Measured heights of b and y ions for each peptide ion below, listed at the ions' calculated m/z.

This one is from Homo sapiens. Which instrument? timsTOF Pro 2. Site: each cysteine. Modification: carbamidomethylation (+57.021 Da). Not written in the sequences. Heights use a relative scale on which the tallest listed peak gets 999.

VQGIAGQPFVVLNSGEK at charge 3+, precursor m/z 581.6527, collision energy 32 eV
228.134 598 b(2)
398.240 552 b(4)
420.209 540 y(4)
526.298 436 b(6)
534.252 440 y(5)
545.301 605 y(10)++
647.336 814 y(6)
654.357 999 b(7)
746.404 918 y(7)
751.410 459 b(8)
845.473 366 y(8)
898.478 528 b(9)
992.541 625 y(9)
997.547 509 b(10)
1089.594 613 y(10)

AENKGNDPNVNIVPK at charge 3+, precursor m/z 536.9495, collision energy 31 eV
244.166 566 y(2)
443.225 624 b(4)
456.318 430 y(4)
498.280 273 y(9)++
500.246 392 b(5)
520.244 627 b(10)++
570.361 999 y(5)
577.265 317 b(11)++
614.289 525 b(6)
669.429 402 y(6)
683.341 136 b(13)++
704.881 504 y(13)++
729.316 566 b(7)
769.402 379 y(14)++
783.472 771 y(7)
826.369 256 b(8)
880.525 406 y(8)
940.412 491 b(9)
995.552 222 y(9)

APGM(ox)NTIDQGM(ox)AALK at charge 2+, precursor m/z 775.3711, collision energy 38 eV
226.119 791 b(3)
260.197 909 y(2)
373.154 993 b(4)
402.271 965 y(4)
588.245 881 b(6)
606.328 674 y(6)
701.329 146 b(7)
734.387 713 y(7)
816.356 500 b(8)
849.413 999 y(8)
944.414 651 b(9)
962.498 219 y(9)

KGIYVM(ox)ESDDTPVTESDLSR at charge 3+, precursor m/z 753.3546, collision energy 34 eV
299.208 320 b(3)
375.235 257 y(3)
404.196 461 y(7)++
462.271 296 b(4)
490.262 36 y(4)
502.256 999 y(9)++
520.242 148 b(9)++
561.340 284 b(5)
577.294 492 y(5)
577.755 487 b(10)++
610.294 51 y(11)++
628.279 136 b(11)++
667.807 407 y(12)++
676.806 422 b(12)++
706.337 325 y(6)
708.375 262 b(6)
726.340 63 b(13)++
807.384 512 y(7)
837.417 320 b(7)
906.453 245 y(8)
924.450 284 b(8)
1003.505 349 y(9)
1039.476 267 b(9)
1154.503 276 b(10)
1255.551 269 b(11)

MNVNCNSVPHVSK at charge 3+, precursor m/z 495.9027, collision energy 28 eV
234.145 498 y(2)
246.091 170 b(2)
470.272 764 y(4)
514.253 458 y(9)++
567.325 999 y(5)
571.275 63 y(10)++
619.233 238 b(5)
620.809 413 y(11)++
666.393 290 y(6)
733.276 243 b(6)
753.425 305 y(7)
820.308 300 b(7)
867.468 318 y(8)
1027.499 348 y(9)
1141.542 148 y(10)

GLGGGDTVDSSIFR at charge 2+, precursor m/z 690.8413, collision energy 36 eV
558.252 738 b(7)
609.336 561 y(5)
657.320 623 b(8)
724.362 999 y(6)
823.431 561 y(7)
924.479 729 y(8)
946.411 296 b(11)
1039.505 380 y(9)
1096.527 420 y(10)
1153.548 442 y(11)
1210.570 447 y(12)

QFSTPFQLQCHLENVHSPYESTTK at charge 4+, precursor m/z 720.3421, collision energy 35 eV
248.160 612 y(2)
363.166 558 b(3)
436.240 666 y(4)
464.214 918 b(4)
525.249 993 y(9)++
561.267 999 b(5)
565.283 709 y(5)
687.817 977 b(11)++
696.326 993 y(12)++
752.868 908 y(13)++
821.397 591 y(14)++
825.399 365 y(7)
836.394 231 b(7)
901.412 897 y(15)++
912.431 725 y(8)
949.478 548 b(8)
1021.984 623 y(17)++
1049.490 795 y(9)
1086.013 682 y(18)++
1504.728 419 y(13)

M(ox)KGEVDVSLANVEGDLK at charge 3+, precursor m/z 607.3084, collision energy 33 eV
260.197 451 y(2)
375.224 759 y(3)
388.186 611 b(7)++
431.702 594 b(8)++
432.245 763 y(4)
462.202 624 b(4)
488.244 253 b(9)++
523.763 830 b(10)++
561.270 560 b(5)
561.288 965 y(5)
660.356 358 y(6)
676.297 860 b(6)
774.399 860 y(7)
775.365 485 b(7)
837.406 544 b(16)++
845.436 999 y(8)
862.398 961 b(8)
958.520 396 y(9)
975.482 223 b(9)
1045.552 421 y(10)
1160.562 126 b(11)

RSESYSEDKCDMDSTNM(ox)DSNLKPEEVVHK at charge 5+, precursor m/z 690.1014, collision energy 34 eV
383.240 376 y(3)
460.215 153 b(4)
482.309 343 y(4)
483.274 751 y(8)++
621.756 503 b(10)++
623.278 520 b(5)
640.354 632 y(11)++
679.270 706 b(11)++
697.867 759 y(12)++
710.310 425 b(6)
740.394 314 y(6)
744.790 640 b(12)++
771.385 487 y(13)++
802.304 190 b(13)++
828.406 561 y(14)++
837.446 999 y(7)
839.353 99 b(7)
845.820 838 b(14)++
878.930 367 y(15)++
896.343 826 b(15)++
922.446 272 y(16)++
953.365 471 b(16)++
954.380 343 b(8)
979.960 425 y(17)++